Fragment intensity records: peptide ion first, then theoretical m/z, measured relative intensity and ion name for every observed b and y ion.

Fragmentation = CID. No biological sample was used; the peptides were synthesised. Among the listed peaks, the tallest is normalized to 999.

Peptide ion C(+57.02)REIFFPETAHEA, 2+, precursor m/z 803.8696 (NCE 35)
317.139 12 b2
329.146 2 y6^2+
356.156 113 y3
427.194 38 y4
427.205 38 b6^2+
446.182 31 b3
451.206 3 y8^2+
524.740 6 y9^2+
528.241 68 y5
540.253 13 b8^2+
559.266 46 b4
581.282 19 y10^2+
626.295 22 b10^2+
657.284 35 y6
694.824 393 b11^2+
706.334 133 b5
754.337 377 y7
759.346 999 b12^2+
853.403 472 b6
901.405 109 y8
950.455 19 b7
1048.473 45 y9
1079.498 160 b8
1161.557 19 y10
1180.546 80 b9
1251.583 446 b10
1290.600 16 y11
1388.642 14 b11

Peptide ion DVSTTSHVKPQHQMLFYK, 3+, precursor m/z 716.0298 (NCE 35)
215.103 19 b2
229.126 3 y3^2+
302.135 16 b3
310.176 31 y2
351.188 3 y5^2+
403.182 7 b4
414.198 5 b8^2+
415.217 5 y6^2+
457.245 48 y3
478.246 11 b9^2+
483.747 45 y7^2+
504.230 10 b5
547.776 8 y8^2+
570.329 45 y4
591.262 23 b6
596.303 257 y9^2+
659.331 115 b12^2+
660.350 156 y10^2+
701.369 110 y5
709.884 13 y11^2+
723.360 17 b13^2+
728.321 29 b7
778.414 181 y12^2+
788.880 35 b14^2+
821.930 291 y13^2+
827.389 92 b8
829.428 66 y6
845.422 93 b15^2+
872.454 295 y14^2+
918.957 154 b16^2+
922.977 239 y15^2+
955.484 55 b9
966.487 999 y7
966.493 999 y16^2+
1000.488 208 b17^2+
1052.537 4 b10
1094.545 8 y8
1180.596 6 b11
1191.598 89 y9
1317.655 1 b12
1319.693 26 y10
1418.761 4 y11
1555.820 1 y12
1743.900 1 y14

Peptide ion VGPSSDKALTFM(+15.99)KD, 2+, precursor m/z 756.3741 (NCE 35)
254.150 6 b3
262.140 102 y2
336.172 1 b7^2+
341.182 11 b4
409.175 115 y3
428.214 17 b5
428.232 17 b9^2+
478.756 7 b10^2+
485.257 4 y8^2+
543.241 156 b6
552.290 25 b11^2+
556.244 175 y4
586.287 31 y10^2+
625.808 70 b12^2+
629.803 23 y11^2+
657.291 499 y5
671.336 97 b7
678.329 999 y12^2+
689.855 185 b13^2+
706.840 723 y13^2+
742.373 72 b8
770.375 90 y6
841.412 134 y7
855.457 481 b9
956.505 291 b10
969.507 255 y8
1084.534 103 y9
1103.573 310 b11
1171.566 85 y10
1250.609 316 b12
1258.598 28 y11
1355.651 11 y12
1378.703 1 b13
1412.673 4 y13

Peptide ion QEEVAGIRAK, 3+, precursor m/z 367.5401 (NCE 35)
147.113 8 y1
187.629 16 y3^2+
218.150 2 y2
244.171 28 y4^2+
258.108 37 b2
272.682 234 y5^2+
308.200 999 y6^2+
357.735 423 y7^2+
374.251 35 y3
387.151 13 b3
422.256 699 y8^2+
442.235 36 b8^2+
477.754 51 b9^2+
486.777 56 y9^2+
487.335 41 y4
544.357 47 y5
557.257 2 b5
615.394 9 y6